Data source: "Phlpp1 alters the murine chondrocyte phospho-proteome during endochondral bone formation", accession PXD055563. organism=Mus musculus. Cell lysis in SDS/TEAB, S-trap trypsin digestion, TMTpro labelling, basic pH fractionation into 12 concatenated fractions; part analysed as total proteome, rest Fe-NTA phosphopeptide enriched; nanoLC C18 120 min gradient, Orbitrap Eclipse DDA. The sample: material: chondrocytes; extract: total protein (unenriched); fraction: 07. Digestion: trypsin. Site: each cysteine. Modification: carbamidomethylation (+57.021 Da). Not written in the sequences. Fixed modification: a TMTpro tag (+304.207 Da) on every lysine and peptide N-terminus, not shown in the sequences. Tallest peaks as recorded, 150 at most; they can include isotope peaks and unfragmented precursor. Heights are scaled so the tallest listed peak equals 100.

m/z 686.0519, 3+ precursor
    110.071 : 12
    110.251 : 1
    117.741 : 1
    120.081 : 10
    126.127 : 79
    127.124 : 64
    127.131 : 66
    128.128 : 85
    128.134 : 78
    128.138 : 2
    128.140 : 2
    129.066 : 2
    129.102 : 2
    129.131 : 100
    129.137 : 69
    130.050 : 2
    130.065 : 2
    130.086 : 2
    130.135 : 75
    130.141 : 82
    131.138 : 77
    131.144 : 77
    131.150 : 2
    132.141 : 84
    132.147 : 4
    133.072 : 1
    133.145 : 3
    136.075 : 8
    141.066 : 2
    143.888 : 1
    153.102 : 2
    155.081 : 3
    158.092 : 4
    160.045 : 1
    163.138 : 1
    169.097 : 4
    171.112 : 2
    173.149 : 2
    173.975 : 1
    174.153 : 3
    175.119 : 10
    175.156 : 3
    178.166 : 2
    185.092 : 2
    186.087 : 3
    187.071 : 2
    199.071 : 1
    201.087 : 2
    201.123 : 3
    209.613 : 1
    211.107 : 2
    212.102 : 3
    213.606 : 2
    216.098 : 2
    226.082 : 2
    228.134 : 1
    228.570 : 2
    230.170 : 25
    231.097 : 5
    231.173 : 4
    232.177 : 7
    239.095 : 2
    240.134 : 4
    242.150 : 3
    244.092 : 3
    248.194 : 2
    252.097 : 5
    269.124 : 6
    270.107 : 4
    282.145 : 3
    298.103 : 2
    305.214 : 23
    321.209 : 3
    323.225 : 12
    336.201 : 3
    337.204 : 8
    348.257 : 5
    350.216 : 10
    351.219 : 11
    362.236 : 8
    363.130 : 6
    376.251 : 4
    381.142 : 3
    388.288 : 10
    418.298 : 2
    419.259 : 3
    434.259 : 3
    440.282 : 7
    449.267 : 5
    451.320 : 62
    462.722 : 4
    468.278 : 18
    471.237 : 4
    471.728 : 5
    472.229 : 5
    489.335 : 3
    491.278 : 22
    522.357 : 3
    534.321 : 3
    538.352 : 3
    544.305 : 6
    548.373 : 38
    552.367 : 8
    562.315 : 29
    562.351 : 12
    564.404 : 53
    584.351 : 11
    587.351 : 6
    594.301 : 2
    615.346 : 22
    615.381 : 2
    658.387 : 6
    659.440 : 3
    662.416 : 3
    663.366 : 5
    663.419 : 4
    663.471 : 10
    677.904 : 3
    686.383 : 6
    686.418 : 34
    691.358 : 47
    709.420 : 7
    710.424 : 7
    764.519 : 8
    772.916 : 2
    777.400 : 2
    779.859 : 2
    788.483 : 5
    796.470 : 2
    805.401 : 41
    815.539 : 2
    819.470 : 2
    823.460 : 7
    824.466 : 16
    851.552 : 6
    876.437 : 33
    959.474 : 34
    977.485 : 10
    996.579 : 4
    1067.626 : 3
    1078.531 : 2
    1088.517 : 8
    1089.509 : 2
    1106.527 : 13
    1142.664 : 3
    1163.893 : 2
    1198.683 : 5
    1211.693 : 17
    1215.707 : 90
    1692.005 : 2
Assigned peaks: [(451.320, "y(1) +K"), (564.404, "y(2) +L"), (663.471, "y(3) +V"), (764.519, "y(4) +T"), (851.552, "y(5) +S"), (362.236, "b(1) +G"), (491.278, "b(2) +E"), (562.315, "b(3) +A"), (691.358, "b(4) +E"), (805.401, "b(5) +N"), (876.437, "b(6) +A"), (977.485, "b(7) +T"), (1106.527, "b(8) +E"), (544.305, "b(3)-H2O"), (959.474, "b(7)-H2O"), (1088.517, "b(8)-H2O"), (534.321, "a(3)"), (663.366, "a(4)"), (777.400, "a(5)"), (1078.531, "a(8)"), (305.214, "intact tag"), (126.127, "reporter ion"), (127.124, "reporter ion"), (127.131, "reporter ion"), (128.128, "reporter ion"), (128.134, "reporter ion"), (128.138, "reporter ion"), (128.140, "reporter ion"), (129.131, "reporter ion"), (129.137, "reporter ion"), (130.135, "reporter ion"), (130.141, "reporter ion"), (131.138, "reporter ion"), (131.144, "reporter ion"), (131.150, "reporter ion"), (132.141, "reporter ion"), (132.147, "reporter ion"), (133.145, "reporter ion")]
Suggested sequence: GEAENATEVSTVLK
Match confidence: confident, 99%
Other possibilities: none close
Modified residues: only the fixed ones | Theoretical neutral mass: 2055.1345 Da | Precursor mass error: -0.3 ppm | Intensity explained: 67% | Bonds covered: 13 of 13 | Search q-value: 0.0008 | Protein match: Serine/threonine-protein kinase N1 (Pkn1, P70268) | Protein positions: 386-399 | Organism: Mus musculus | Order not shown by the fragments: none